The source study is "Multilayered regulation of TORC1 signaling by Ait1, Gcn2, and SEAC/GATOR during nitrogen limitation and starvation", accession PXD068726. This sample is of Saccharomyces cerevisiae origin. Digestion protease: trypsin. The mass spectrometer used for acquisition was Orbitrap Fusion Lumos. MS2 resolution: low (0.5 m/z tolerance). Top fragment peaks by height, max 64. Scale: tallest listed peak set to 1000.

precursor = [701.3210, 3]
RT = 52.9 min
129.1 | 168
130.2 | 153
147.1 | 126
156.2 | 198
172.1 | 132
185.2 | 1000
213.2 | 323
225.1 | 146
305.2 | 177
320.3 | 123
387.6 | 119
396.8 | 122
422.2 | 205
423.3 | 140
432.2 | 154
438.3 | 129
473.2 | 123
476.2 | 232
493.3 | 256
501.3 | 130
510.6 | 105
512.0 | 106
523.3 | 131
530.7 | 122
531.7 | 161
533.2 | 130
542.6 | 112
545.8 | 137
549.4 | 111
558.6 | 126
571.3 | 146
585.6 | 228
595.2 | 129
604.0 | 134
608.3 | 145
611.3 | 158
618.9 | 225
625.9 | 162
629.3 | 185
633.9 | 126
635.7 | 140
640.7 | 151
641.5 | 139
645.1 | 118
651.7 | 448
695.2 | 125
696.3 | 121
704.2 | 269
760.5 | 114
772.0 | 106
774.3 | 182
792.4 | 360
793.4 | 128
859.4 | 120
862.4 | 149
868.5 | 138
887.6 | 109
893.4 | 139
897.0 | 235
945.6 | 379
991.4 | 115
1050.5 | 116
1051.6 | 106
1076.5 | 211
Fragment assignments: 129.1 (y1-H2O); 147.1 (y1); 185.2 (a2); 213.2 (b2); 422.2 (y4); 493.3 (y5); 530.7 (y10++); 608.3 (y6); 651.7 (y12++); 792.4 (y8); 793.4 (y8 M+1); 893.4 (y9); 945.6 (y18++)
Putative peptide: IVGNTDAEKNS(+79.97)TPSDASSTK
Estimated confidence: 55%
Lower-ranked matches: IVGNTDAEKNST(+79.97)PSDASSTK 40%